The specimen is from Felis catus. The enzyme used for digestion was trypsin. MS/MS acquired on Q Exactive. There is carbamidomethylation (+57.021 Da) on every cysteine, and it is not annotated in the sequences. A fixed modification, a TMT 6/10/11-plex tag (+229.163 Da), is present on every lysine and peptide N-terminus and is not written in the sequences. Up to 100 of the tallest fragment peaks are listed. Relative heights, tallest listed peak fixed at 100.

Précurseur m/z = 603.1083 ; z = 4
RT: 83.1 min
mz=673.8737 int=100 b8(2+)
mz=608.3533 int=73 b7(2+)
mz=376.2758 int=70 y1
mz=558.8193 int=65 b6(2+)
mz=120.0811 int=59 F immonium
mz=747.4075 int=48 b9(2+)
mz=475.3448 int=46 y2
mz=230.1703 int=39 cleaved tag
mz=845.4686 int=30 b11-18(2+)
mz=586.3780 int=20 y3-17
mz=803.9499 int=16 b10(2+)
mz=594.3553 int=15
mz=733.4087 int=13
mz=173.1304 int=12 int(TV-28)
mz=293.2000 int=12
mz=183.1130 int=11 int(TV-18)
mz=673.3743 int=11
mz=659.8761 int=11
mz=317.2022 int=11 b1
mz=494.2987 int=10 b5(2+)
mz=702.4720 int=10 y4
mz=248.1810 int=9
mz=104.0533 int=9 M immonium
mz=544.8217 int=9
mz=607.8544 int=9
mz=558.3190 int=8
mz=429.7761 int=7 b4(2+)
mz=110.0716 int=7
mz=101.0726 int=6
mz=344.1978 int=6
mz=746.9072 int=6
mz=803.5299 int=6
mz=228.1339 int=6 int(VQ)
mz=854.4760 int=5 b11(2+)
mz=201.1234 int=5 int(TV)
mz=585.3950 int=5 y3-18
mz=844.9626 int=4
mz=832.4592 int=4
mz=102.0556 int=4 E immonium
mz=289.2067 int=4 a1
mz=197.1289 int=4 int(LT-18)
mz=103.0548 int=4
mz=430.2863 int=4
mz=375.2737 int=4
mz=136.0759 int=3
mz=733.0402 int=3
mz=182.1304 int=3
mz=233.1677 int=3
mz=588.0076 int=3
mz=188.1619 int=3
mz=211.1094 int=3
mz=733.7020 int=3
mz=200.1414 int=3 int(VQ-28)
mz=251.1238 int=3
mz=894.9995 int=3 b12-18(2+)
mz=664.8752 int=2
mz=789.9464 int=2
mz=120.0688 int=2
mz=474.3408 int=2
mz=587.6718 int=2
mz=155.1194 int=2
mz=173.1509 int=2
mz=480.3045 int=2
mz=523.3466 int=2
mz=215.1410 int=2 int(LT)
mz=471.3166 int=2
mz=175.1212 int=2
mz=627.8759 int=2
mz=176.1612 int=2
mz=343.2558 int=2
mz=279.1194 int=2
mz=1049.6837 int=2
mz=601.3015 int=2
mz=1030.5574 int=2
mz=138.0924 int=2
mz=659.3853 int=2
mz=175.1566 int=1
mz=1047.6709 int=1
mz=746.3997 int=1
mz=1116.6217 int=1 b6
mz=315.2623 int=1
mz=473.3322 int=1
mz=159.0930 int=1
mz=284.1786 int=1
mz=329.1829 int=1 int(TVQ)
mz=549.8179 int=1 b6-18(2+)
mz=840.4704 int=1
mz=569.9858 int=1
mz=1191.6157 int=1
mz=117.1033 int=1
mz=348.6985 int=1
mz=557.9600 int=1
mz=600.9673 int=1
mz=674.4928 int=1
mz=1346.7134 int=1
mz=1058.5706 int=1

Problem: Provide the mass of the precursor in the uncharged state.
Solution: In daltons, 2408.404, from (m/z − 1.00728) × 4.

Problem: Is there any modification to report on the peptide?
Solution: Modifications to report: none.

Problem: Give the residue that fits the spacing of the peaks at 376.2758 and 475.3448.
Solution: The gap amounts to 99.0690; the matching residue is valine (V) at residue mass 99.0684.

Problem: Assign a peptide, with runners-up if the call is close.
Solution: SPSKEEVMFLTVQVK (prob. 99%)

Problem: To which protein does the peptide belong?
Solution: Alpha-2-macroglobulin (A2M, A0ABI7YCN6), residues 83 to 97.

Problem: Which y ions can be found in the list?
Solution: y1, y2 and y4.